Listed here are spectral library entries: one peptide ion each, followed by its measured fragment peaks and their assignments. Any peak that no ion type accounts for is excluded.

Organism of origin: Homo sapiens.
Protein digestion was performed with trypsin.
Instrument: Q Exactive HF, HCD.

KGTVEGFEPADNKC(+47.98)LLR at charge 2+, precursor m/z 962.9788
175.12[557] [y(1)]
227.10[27] [EP internal]
288.20[999] [y(2)]
358.25[31] [a(4)]
386.24[51] [b(4)]
401.29[275] [y(3)]
497.27[30] [b(5)-H2O]
515.28[97] [b(5)]
526.26[38] [PADNK internal]
552.28[104] [y(4)]
572.30[36] [b(6)]
680.38[38] [y(5)]
719.37[110] [b(7)]
794.42[108] [y(6)]
830.41[66] [b(8)-H2O]
848.41[416] [b(8)]
909.44[85] [y(7)]
945.47[52] [b(9)]
953.97[95] [precursor-H2O++]
954.47[153] [precursor-NH3++]
1016.51[70] [b(10)]
1059.52[35] [y(9)-H2O]
1060.51[53] [y(9)-NH3]
1077.54[495] [y(9)]
1131.53[141] [b(11)]
1206.58[32] [y(10)]
1245.56[41] [b(12)]
1355.67[26] [b(13)-H2O]
1356.65[26] [b(13)-NH3]
1373.67[129] [b(13)]
1410.65[88] [y(12)]
1539.72[25] [y(13)]
1540.73[29] [y(13) iso1]
1637.75[62] [b(15)]
1638.77[74] [y(14)]
1750.82[47] [b(16)]
1751.83[58] [b(16) iso1]
Assignment confidence: 90%